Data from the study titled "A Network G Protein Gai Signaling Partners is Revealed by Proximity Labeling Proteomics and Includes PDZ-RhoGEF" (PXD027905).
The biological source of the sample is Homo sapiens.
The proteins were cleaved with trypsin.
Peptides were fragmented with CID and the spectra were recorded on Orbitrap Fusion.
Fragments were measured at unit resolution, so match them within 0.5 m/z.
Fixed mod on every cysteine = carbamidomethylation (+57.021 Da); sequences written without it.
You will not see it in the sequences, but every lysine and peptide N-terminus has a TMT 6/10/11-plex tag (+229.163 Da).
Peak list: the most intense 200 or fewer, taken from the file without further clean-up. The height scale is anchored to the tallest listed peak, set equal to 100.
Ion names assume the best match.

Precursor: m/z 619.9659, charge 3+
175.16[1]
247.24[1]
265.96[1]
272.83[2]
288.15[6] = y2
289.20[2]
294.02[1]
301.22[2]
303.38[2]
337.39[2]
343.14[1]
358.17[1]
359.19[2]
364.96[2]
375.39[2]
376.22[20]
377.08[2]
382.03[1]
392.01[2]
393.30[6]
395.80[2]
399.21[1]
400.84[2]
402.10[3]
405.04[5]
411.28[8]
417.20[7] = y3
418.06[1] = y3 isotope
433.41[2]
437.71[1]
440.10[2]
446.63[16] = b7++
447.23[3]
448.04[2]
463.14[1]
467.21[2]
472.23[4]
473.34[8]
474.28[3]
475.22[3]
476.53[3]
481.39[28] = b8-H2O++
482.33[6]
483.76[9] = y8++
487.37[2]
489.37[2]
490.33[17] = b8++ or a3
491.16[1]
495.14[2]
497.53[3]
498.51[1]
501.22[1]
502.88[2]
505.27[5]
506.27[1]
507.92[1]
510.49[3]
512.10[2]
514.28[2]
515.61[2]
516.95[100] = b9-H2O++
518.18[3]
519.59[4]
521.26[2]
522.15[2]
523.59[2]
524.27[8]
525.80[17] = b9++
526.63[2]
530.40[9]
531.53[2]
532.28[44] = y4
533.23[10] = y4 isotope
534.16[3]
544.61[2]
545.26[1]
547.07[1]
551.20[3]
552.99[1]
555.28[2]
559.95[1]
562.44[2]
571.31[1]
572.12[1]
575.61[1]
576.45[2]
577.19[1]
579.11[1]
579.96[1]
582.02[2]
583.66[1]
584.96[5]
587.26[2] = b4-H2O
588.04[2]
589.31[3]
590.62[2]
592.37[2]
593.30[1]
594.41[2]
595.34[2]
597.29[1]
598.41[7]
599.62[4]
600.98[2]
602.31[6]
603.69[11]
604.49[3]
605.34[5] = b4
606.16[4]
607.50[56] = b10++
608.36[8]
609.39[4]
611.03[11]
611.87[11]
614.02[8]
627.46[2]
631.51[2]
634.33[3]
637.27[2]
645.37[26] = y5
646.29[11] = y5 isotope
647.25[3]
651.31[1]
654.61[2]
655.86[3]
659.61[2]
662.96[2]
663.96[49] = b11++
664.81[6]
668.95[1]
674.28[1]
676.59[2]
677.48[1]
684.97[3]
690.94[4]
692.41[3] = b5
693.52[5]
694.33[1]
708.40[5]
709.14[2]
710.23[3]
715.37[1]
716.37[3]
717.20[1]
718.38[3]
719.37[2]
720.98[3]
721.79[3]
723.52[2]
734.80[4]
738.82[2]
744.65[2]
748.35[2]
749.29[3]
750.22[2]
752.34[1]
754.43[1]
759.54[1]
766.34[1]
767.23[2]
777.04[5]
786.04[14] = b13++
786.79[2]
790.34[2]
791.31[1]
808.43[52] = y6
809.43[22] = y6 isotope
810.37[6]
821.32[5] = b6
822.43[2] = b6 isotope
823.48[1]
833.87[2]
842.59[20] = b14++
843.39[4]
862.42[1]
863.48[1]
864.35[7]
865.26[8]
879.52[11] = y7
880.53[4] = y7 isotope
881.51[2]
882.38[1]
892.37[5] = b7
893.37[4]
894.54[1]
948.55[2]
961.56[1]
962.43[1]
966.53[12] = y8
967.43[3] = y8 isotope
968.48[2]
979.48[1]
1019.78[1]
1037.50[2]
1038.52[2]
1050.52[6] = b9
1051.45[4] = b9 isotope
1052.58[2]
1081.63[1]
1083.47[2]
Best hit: ACGSSEASAYLDELR
Conf.: 99%
Close rivals: none close
Modified residues: only the fixed ones
Formula: C74[13C]4H125N20[15N]O29S
Matched intensity: 55%
Backbone bonds with an ion: 11 of 14
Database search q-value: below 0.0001
Organism: Homo sapiens
Order not fixed by the main ion series: A1-S4